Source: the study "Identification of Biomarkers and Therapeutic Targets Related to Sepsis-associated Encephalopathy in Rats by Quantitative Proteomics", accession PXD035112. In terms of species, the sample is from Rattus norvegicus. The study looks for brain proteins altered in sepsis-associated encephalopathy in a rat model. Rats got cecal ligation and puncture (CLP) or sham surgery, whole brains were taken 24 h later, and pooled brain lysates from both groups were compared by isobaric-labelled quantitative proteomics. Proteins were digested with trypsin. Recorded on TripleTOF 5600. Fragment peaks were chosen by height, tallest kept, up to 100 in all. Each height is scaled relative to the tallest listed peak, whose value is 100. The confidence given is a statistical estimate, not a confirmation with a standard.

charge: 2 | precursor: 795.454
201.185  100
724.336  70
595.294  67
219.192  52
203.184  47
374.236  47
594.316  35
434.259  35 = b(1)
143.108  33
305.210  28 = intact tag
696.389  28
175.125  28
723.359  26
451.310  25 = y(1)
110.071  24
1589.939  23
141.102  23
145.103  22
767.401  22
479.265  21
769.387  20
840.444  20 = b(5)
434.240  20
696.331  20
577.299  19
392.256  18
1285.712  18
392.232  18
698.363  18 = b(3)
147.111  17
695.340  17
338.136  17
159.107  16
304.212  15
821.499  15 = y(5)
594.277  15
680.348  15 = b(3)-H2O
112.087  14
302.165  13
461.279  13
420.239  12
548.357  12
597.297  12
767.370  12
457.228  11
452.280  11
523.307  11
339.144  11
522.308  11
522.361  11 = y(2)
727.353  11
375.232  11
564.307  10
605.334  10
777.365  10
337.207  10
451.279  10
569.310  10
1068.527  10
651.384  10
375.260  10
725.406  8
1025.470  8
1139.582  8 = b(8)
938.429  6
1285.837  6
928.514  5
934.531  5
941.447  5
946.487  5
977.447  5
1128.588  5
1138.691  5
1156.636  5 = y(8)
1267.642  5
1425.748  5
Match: [+304.2054]-EYTAAVEAK[+304.2054] (0.90)
Intensity explained: 13%
Cleavages seen: 6 of 8
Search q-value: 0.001
Taxon: Rattus norvegicus